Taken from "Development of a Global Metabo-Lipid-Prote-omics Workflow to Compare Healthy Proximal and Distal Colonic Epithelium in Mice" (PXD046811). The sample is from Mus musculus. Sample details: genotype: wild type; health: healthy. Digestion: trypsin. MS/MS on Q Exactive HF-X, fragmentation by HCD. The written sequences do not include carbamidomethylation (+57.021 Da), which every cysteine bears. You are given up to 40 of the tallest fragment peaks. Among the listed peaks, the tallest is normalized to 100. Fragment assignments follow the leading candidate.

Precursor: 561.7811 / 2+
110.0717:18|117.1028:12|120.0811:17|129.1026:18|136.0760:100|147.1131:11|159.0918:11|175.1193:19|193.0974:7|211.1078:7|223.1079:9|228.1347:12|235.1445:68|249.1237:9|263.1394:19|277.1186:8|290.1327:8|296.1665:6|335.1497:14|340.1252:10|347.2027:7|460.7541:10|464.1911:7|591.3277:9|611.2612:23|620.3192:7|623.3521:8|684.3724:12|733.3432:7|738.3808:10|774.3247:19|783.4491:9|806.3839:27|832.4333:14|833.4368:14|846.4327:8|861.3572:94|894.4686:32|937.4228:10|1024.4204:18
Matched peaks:
110.0717  imm. H
120.0811  imm. F
129.1026  y1-H2O
147.1131  y1
340.1252  b3
460.7541  y8^2+
684.3724  y6
783.4491  y7
Peptide candidates:
1. N(+0.98)SHVFFATAK, probability 80%
Measured neutral mass: 1121.548 Da